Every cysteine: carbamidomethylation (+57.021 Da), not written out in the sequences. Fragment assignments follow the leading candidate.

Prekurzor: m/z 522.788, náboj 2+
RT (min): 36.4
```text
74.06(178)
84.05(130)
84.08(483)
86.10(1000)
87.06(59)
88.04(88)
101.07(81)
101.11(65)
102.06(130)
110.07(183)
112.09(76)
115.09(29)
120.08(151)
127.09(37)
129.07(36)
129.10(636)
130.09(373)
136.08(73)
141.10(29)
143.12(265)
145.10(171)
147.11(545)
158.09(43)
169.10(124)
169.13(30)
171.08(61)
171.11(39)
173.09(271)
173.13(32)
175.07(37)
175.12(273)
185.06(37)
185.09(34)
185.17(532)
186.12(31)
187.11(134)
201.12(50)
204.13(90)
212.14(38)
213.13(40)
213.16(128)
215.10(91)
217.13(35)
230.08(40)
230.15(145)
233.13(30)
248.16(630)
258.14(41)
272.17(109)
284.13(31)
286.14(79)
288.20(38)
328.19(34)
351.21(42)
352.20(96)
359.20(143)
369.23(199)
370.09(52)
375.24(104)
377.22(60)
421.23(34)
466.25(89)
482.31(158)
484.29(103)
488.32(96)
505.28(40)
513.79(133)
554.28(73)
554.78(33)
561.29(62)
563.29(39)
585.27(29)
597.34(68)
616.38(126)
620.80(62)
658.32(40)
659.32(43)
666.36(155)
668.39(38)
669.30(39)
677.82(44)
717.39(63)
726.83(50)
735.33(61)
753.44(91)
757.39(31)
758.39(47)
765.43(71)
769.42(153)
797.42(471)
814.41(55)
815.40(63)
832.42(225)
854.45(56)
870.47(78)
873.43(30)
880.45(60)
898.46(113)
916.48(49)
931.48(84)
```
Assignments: 147.11 y1, 248.16 y2, 561.29 y5, 717.39 y6, 359.20 y6++, 832.42 y7, 931.48 y8, 466.25 y8++, 213.16 b2, 328.19 b3, 484.29 b4, 797.42 b7, 898.46 b8, 129.10 y1-H2O, 130.09 y1-NH3, 230.15 y2-H2O, 814.41 y7-H2O, 815.40 y7-NH3, 880.45 b8-H2O, 185.17 a2, 769.42 a7, 870.47 a8, 513.79 precursor-H2O++, 185.09 PS internal, 187.11 VD-CO internal, 215.10 VD internal, 74.06 imm(T), 84.05 imm(E-H2O), 84.08 imm(K-NH3), 86.10 imm(L/I), 88.04 imm(D), 101.11 imm(K), 102.06 imm(E), 112.09 imm(R-NH3)
Plausible peptides:
1. LVDRPSETK: 0.99
Modified residues: none
Matched intensity: 60%
Protein match: Apoptotic chromatin condensation inducer in the nucleus (ACIN1, Q9UKV3)
Position in protein: 1099-1107
Measured neutral mass: 1043.561 Da
Peptide ends: one end was not made by the enzyme
Order not shown by the fragments: P5-E7

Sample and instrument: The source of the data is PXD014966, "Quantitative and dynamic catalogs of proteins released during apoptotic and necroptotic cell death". Taxon: Homo sapiens. The sample: time: 7 h; method: label-free. Protease for the digest: trypsin. The method of fragmentation was HCD.